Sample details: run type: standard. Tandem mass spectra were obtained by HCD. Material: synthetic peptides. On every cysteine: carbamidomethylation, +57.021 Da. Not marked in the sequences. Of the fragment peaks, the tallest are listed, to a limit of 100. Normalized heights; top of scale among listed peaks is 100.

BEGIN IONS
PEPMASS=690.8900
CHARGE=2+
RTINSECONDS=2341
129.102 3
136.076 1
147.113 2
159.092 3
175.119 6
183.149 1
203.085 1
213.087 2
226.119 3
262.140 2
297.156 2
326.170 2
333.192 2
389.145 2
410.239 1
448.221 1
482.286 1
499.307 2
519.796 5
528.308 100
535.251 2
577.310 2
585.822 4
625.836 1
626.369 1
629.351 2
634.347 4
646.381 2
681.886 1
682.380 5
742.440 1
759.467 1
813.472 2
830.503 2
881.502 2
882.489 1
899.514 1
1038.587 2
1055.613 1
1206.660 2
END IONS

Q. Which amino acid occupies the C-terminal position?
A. Arginine [R].

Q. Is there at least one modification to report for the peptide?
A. No, there is none to report.

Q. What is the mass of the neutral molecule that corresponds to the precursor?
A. The neutral mass is 1379.765 Da, from (m/z − 1.00728) × 2.

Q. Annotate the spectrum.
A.
ion	m/z
y1	175.12
a2	183.15
int PD	213.09
int PQ	226.12
int PQA	297.16
b3	326.17
int PQAL	410.24
y4-NH3	482.29
y4	499.31
y9-NH3++	519.80
y9++	528.31
y10-NH3++	577.31
y10++	585.82
y11-NH3++	625.84
y5-NH3	629.35
y11++	634.35
y5	646.38
parent-H2O++	681.89
parent-NH3++	682.38
y6-NH3	742.44
y6	759.47
y7-NH3	813.47
y7	830.50
y9-NH3	1038.59
y9	1055.61
b11	1206.66

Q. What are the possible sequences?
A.
#1 LPDPQALFPARR (0.99)

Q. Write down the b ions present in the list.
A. b3 and b11.